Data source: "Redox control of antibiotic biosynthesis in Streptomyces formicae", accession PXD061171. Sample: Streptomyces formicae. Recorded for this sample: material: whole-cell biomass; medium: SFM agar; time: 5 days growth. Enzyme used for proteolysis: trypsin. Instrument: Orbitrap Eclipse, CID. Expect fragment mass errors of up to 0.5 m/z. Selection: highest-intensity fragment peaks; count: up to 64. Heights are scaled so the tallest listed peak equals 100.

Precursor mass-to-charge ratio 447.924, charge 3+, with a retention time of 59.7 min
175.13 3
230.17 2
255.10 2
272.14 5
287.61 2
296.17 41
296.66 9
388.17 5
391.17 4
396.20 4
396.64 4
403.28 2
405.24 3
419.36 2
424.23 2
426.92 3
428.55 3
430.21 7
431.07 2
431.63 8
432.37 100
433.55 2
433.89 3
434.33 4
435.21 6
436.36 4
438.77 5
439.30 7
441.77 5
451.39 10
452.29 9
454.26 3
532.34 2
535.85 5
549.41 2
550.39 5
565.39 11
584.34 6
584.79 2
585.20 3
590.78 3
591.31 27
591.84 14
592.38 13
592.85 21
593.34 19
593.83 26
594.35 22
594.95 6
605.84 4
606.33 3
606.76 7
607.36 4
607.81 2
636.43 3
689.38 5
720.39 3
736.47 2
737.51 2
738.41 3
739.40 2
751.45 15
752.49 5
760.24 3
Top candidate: [+304.2071]-FLADRYPR
Certainty: near certain
Formula: C56[13C]7H97N15[15N]2O15
Calculated mass: 1340.7526 Da
Matched intensity: 24%
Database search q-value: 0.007
Precursor neutral mass: 1340.750 Da
Fragment assignments:
175.13 3 y1
230.17 2 n/a
255.10 2 n/a
272.14 5 y2
287.61 2 n/a
296.17 41 y4^2+
296.66 9 n/a
388.17 5 n/a
391.17 4 n/a
396.20 4 n/a
396.64 4 n/a
403.28 2 n/a
405.24 3 n/a
419.36 2 n/a
424.23 2 a1
426.92 3 n/a
428.55 3 n/a
430.21 7 n/a
431.07 2 n/a
431.63 8 n/a
432.37 100 n/a
433.55 2 n/a
433.89 3 n/a
434.33 4 n/a
435.21 6 y3
436.36 4 n/a
438.77 5 n/a
439.30 7 n/a
441.77 5 n/a
451.39 10 n/a
452.29 9 n/a
454.26 3 n/a
532.34 2 n/a
535.85 5 b6^2+
549.41 2 n/a
550.39 5 n/a
565.39 11 b2
584.34 6 b7^2+
584.79 2 n/a
585.20 3 n/a
590.78 3 n/a
591.31 27 y4
591.84 14 n/a
592.38 13 n/a
592.85 21 n/a
593.34 19 n/a
593.83 26 n/a
594.35 22 n/a
594.95 6 n/a
605.84 4 n/a
606.33 3 n/a
606.76 7 n/a
607.36 4 n/a
607.81 2 n/a
636.43 3 b3
689.38 5 n/a
720.39 3 n/a
736.47 2 n/a
737.51 2 n/a
738.41 3 n/a
739.40 2 n/a
751.45 15 b4
752.49 5 b4 isotope
760.24 3 n/a